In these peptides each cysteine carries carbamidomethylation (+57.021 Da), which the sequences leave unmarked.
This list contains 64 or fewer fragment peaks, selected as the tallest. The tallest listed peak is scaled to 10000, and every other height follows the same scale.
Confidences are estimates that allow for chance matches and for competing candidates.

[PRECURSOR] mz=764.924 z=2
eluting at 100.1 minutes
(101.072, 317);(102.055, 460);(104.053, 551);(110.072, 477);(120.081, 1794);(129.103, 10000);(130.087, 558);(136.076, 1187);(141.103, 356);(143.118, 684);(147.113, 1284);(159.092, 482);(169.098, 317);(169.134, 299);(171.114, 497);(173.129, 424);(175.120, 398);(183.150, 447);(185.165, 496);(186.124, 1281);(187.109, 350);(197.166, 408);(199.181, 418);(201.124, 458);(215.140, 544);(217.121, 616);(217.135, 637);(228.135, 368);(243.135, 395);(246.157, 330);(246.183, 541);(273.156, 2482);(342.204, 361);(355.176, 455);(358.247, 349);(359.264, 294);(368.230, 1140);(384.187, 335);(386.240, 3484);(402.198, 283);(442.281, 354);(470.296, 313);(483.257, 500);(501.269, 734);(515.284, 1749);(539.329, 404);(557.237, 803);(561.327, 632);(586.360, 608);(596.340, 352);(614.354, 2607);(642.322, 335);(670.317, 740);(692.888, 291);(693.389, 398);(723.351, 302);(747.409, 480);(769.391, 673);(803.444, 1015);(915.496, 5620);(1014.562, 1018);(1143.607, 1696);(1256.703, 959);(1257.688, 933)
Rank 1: SGKIEVPAWSDLVK (very high, 99%)
Mods: none; Molecular formula: C70H113N17O21; Bonds covered: 9 of 13; Observed mass: 1527.833 Da
Explained peaks:
- 147.113: y1
- 246.183: y2
- 359.264: y3
- 561.327: y5
- 747.409: y6
- 915.496: y8
- 1014.562: y9
- 1143.607: y10
- 1256.703: y11
- 273.156: b3
- 386.240: b4
- 515.284: b5
- 614.354: b6
- 129.103: y1-H2O
- 130.087: y1-NH3
- 368.230: b4-H2O
- 596.340: b6-H2O
- 693.389: b7-H2O
- 358.247: a4
- 586.360: a6
- 141.103: internal PA-CO
- 169.098: internal PA
- 186.124: internal GK
- 215.140: internal IE-CO
- 243.135: internal IE
- 342.204: internal IEV
- 355.176: internal PAW
- 470.296: internal KIEV
- 557.237: internal PAWSD
- 670.317: internal PAWSDL
- 102.055: E immonium
- 159.092: W immonium

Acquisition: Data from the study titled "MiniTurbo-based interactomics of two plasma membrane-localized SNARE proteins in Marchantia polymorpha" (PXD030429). Sample origin: Marchantia polymorpha. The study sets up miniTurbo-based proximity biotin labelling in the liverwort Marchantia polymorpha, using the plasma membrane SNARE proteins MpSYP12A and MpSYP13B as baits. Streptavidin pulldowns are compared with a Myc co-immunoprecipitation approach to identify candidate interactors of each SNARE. The sample was digested using trypsin. How were the spectra acquired? On Q Exactive, using HCD.